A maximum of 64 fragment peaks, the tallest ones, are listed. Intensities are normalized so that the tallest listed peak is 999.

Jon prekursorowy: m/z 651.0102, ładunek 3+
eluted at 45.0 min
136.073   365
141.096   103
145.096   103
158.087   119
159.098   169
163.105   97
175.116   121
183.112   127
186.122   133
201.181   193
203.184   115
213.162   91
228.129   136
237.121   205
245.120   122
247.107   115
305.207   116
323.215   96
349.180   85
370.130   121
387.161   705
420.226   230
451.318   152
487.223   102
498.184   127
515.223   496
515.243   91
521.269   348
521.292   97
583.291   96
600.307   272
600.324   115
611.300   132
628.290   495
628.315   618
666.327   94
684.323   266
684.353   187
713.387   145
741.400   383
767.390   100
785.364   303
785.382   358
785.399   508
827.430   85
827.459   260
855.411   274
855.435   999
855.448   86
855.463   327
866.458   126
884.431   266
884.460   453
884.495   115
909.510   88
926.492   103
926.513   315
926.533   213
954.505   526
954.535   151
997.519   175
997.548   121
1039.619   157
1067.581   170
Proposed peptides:
1. RDDQILNVLVTYTASSR	99%
Formula: C83H139N25O29; Neutral mass: 1950.009 Da; Residues the ladder does not order: R1-D3
Peak labels:
136.073   365 (Imm-Y)
141.096   103 (?)
145.096   103 (?)
158.087   119 (?)
159.098   169 (?)
163.105   97 (?)
175.116   121 (y1)
183.112   127 (?)
186.122   133 (?)
201.181   193 (?)
203.184   115 (?)
213.162   91 (int VL)
228.129   136 (?)
237.121   205 (?)
245.120   122 (y2-NH3)
247.107   115 (?)
305.207   116 (?)
323.215   96 (?)
349.180   85 (y3)
370.130   121 (b3-NH3)
387.161   705 (b3)
420.226   230 (y4)
451.318   152 (?)
487.223   102 (?)
498.184   127 (?)
515.223   496 (b4)
515.243   91 (?)
521.269   348 (y5)
521.292   97 (?)
583.291   96 (?)
600.307   272 (?)
600.324   115 (?)
611.300   132 (?)
628.290   495 (?)
628.315   618 (b5)
666.327   94 (y6-H2O)
684.323   266 (y6)
684.353   187 (?)
713.387   145 (?)
741.400   383 (b6)
767.390   100 (?)
785.364   303 (?)
785.382   358 (y7)
785.399   508 (?)
827.430   85 (?)
827.459   260 (?)
855.411   274 (?)
855.435   999 (b7)
855.448   86 (?)
855.463   327 (?)
866.458   126 (?)
884.431   266 (?)
884.460   453 (y8)
884.495   115 (?)
909.510   88 (?)
926.492   103 (?)
926.513   315 (a8)
926.533   213 (?)
954.505   526 (b8)
954.535   151 (?)
997.519   175 (y9)
997.548   121 (?)
1039.619   157 (?)
1067.581   170 (b9)

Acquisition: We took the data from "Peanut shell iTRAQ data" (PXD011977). This sample is of Arachis hypogaea origin. Recorded for this sample: run type: fraction series; material: shell; extract: high-pH reversed-phase peptide fraction; itraq channels: mixed treatment conditions. Peptides were generated by digestion with trypsin. Instrument of acquisition: TripleTOF 5600.